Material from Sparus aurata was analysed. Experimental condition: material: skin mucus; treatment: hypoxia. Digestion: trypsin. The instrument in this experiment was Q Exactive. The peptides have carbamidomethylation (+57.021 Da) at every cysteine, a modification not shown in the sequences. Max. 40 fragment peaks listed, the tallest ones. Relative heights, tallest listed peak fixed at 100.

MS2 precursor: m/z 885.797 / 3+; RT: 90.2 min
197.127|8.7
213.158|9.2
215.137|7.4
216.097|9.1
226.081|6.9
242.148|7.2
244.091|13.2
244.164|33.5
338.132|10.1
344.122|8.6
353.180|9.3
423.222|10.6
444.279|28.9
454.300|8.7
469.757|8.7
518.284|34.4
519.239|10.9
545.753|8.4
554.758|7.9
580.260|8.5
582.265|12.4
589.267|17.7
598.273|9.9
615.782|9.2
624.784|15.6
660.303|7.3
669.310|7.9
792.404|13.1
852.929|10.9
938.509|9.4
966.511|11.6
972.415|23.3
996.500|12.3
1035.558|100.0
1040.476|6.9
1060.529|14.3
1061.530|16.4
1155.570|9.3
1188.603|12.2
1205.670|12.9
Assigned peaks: y2 244.16, y4 454.30, y9 938.51, y9²⁺ 469.76, y10 1035.56, y10²⁺ 518.28, y12 1205.67, b10²⁺ 519.24, b11²⁺ 554.76, b12²⁺ 598.27, b14²⁺ 669.31, b11-H2O²⁺ 545.75, b12-H2O²⁺ 589.27, b13-H2O²⁺ 624.78, b14-H2O²⁺ 660.30, internal-SQ 216.10, internal-ALG 242.15, internal-PPGAMQ 582.27
Top candidate: AAQHQASQNTASAALGLPPGAMQPLPK
Est. probability: 90%
Other candidates: none
PTMs: none
Chemical formula: C114H187N35O36S
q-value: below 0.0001
Protein match: Muscleblind-like splicing regulator 3 (MBNL3, A0A671TT03)
Residues: 247-273
Protein's organism: Sparus aurata
Observed mass: 2654.369 Da
Order not shown by the fragments: A1-T10, G16-L17, P19-Q23, P24-L25, P26-K27